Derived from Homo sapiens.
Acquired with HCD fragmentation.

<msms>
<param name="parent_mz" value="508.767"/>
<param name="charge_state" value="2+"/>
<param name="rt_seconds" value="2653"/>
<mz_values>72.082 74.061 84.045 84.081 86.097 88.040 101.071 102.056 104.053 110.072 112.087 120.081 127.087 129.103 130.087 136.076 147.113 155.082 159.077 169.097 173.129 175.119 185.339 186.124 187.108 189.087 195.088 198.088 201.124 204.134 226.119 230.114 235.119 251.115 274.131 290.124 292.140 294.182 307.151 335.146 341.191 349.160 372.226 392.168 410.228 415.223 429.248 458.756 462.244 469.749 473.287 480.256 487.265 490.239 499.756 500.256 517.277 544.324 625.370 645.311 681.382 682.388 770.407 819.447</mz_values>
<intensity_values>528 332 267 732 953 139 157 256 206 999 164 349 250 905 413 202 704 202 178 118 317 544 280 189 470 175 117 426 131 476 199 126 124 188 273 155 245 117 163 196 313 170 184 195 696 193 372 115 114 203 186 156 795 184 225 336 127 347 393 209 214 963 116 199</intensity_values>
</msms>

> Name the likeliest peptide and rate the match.
[+43.0058]-GPHGPVGPAGK (confidence 0.99)

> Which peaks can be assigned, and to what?
147.113 -> y1 | 204.134 -> y2 | 372.226 -> y4 | 429.248 -> y5 | 625.370 -> y7 | 682.388 -> y8 | 819.447 -> y9 | 410.228 -> y9²⁺ | 458.756 -> y10²⁺ | 198.088 -> b2 | 335.146 -> b3 | 392.168 -> b4 | 645.311 -> b7 | 129.103 -> y1-H2O | 130.087 -> y1-NH3 | 186.124 -> y2-H2O | 187.108 -> y2-NH3 | 307.151 -> a3 | 500.256 -> p-NH3²⁺ | 127.087 -> int(GP-CO) | 155.082 -> int(GP) | 169.097 -> int(PA) | 195.088 -> int(HG) | 226.119 -> int(GPA) | 235.119 -> int(PH) | 292.140 -> int(PHG) | 72.082 -> imm V | 84.081 -> imm K-NH3 | 110.072 -> imm H

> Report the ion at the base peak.
Peak m/z 110.072 -> imm H: the immonium ion of histidine.

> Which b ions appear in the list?
b2, b3, b4 and b7.

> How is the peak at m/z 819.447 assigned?
Assignment for m/z 819.447: y9, i.e. the last 9 residues (HGPVGPAGK), charge 1+.